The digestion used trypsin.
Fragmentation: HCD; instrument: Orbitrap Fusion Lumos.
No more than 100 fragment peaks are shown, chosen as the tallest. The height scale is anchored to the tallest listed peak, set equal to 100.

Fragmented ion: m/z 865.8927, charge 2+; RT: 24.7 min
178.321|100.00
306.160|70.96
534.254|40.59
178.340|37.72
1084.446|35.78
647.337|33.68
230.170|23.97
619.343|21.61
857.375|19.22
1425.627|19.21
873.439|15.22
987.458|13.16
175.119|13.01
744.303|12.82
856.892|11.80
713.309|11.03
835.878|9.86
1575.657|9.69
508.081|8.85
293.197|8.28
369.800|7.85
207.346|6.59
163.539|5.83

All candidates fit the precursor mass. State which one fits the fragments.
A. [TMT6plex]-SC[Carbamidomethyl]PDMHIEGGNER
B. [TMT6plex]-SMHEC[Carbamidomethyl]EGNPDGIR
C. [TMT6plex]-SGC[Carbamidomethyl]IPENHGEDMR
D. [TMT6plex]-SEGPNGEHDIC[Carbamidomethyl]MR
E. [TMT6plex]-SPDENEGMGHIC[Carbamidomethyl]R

The answer is [TMT6plex]-SGC[Carbamidomethyl]IPENHGEDMR, option C. Looking at matched b and y ions, we get 1 for A, 1 for B, 9 for C, 4 for D and 1 for E.

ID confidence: 99%
Marked peaks: y1 175.119; whole tag 230.170; y2 306.160; b3 534.254; a4 619.343; b4 647.337; b11 2+ 713.309; y6 744.303; parent-H2O 2+ 856.892; parent-NH3 2+ 857.375; b6 873.439; y9 1084.446; b11 1425.627